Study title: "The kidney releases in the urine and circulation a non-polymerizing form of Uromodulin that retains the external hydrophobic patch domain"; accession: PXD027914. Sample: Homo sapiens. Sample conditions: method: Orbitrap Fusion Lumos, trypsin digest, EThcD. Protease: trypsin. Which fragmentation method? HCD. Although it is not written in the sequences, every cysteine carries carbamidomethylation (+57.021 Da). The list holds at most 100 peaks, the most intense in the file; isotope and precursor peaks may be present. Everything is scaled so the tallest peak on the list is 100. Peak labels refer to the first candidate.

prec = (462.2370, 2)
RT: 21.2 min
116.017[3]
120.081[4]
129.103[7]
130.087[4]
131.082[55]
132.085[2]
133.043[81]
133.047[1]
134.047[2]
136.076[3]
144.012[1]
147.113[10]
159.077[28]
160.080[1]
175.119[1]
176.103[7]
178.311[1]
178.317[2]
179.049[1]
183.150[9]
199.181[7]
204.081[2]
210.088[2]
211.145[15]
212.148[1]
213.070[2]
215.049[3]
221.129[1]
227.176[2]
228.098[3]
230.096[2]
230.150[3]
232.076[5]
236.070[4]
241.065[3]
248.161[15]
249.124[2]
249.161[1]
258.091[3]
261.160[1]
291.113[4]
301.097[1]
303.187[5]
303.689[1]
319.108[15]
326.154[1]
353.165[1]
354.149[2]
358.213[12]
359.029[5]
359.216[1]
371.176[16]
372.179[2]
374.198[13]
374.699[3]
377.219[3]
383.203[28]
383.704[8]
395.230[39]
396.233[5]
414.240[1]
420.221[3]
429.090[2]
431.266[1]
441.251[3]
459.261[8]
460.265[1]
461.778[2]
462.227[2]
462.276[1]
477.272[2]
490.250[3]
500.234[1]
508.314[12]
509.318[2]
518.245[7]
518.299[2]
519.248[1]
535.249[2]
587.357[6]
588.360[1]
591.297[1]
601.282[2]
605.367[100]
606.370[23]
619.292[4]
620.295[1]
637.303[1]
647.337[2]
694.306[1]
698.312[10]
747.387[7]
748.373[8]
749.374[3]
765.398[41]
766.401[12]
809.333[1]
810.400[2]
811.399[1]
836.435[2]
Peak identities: y1 +K = 147.113; y2 +T = 248.161; y3 +F = 395.230; y4 +I = 508.314; y5 +P = 605.367; y5²⁺ = 303.187; y6 +C = 765.398; y6²⁺ = 383.203; y7 +A = 836.435; b2 +SA = 159.077; b3 +C = 319.108; y1-H2O = 129.103; y1-NH3 = 130.087; y2-H2O = 230.150; y3-H2O = 377.219; y5-H2O = 587.357; y6-H2O = 747.387; y6-NH3 = 748.373; y6-H2O²⁺ = 374.198; b3-H2O = 301.097; a2 = 131.082; a3 = 291.113; int. PI-CO = 183.150; int. AC-CO = 204.081; int. PI = 211.145; int. FT-CO = 221.129; int. CP-CO = 230.096; int. AC = 232.076; int. FT = 249.124; int. CP = 258.091; int. IF = 261.160; int. PIF = 358.213; int. CPI = 371.176; int. PIFT = 459.261; int. CPIF = 518.245; immonium F = 120.081; immonium C(cam) = 133.043; a2 iso1 = 132.085; immonium C(cam) iso1 = 134.047; b2 iso1 = 160.080; int. PI iso1 = 212.148; y5²⁺ iso1 = 303.689; int. PIF iso1 = 359.216; int. CPI iso1 = 372.179; y6-H2O²⁺ iso1 = 374.699; y6²⁺ iso1 = 383.704; y3 iso1 = 396.233; int. PIFT iso1 = 460.265; y4 iso1 = 509.318; int. CPIF iso1 = 519.248; y5-H2O iso1 = 588.360; y5 iso1 = 606.370; y6-NH3 iso1 = 749.374; y6 iso1 = 766.401
Peptide call: SACPIFTK
Reliability: confident, 99%
Not ruled out: none in contention
Modified residues: only the fixed ones
Theoretical neutral mass: 922.4582 Da
Share of listed intensity explained: 86%
Cleavages seen: 7 of 7
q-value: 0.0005
Protein's organism: Homo sapiens